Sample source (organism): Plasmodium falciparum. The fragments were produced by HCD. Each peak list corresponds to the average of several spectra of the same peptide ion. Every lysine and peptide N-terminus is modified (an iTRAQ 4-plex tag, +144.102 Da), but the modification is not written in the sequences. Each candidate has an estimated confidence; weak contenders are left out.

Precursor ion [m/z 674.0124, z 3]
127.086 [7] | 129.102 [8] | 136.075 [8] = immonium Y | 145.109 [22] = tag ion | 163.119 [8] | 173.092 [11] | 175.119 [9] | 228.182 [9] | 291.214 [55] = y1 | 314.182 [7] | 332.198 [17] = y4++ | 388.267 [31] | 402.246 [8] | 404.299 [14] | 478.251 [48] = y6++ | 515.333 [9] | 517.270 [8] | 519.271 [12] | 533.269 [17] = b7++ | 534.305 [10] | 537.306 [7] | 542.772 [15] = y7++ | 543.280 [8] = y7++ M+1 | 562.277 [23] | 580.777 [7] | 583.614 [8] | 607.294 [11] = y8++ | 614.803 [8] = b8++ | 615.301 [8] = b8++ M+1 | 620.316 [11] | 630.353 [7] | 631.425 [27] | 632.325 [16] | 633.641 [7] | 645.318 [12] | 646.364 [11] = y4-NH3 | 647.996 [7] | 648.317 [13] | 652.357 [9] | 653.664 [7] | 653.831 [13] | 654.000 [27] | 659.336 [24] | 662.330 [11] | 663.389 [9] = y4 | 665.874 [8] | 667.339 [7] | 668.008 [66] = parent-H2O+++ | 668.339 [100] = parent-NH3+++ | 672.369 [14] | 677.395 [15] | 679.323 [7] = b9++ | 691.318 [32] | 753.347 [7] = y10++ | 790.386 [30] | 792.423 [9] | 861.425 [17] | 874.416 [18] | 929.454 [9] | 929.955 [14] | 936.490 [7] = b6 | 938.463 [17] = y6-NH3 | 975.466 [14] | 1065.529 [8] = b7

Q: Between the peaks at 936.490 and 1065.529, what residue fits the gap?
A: Gap of 129.039 observed, consistent with residue mass 129.043 for glutamate (E).

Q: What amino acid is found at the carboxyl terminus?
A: K (lysine).

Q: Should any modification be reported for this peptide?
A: No, nothing to report.

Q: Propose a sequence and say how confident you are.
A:
1. TLRYEEEYESERK: firm